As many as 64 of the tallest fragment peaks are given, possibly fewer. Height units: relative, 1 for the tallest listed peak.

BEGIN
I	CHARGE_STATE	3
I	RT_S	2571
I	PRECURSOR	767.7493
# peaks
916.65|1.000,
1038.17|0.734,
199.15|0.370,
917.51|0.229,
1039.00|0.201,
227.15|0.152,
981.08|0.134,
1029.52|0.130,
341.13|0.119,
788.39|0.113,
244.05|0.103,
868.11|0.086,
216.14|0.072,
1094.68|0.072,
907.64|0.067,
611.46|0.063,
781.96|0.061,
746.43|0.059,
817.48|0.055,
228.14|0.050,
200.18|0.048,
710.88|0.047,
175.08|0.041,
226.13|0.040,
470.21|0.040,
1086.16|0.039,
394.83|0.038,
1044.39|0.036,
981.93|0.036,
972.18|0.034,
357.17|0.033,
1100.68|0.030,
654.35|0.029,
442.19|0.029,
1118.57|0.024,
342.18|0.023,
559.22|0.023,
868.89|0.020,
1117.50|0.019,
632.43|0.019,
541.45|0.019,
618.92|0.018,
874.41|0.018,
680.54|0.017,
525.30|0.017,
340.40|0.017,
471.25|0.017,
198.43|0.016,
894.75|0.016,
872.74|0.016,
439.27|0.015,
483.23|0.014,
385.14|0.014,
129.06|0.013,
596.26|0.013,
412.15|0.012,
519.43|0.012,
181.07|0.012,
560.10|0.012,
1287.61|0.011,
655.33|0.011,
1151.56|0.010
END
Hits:
* IINEPTAAAIAYGLDK[Trimethyl]REGEK (medium, 80%)
* other (very low, 20%)
Peak labels: y6 (788.39), y6 2+ (394.83), y12 2+ (710.88), y13 2+ +A (746.43), y14 2+ +A (781.96), y15 2+ +A (817.48), y16 2+ +T (868.11), y17 2+ +P (916.65), y17 3+ (611.46), y18 2+ +E (981.08), y19 2+ +N (1038.17), y20 2+ +I (1094.68), b2 +II (227.15), b3 +N (341.13), b4 +E (470.21), y17-H2O 2+ (907.64), y18-H2O 2+ (972.18), a2 (199.15), a4 (442.19), y19-NH3 2+ or y19-H2O 2+ (1029.52), b4 iso1 (471.25)

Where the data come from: Digested with trypsin. How were the spectra acquired? On Orbitrap Fusion, using HCD. The fragment scans are low resolution (about ±0.5 m/z).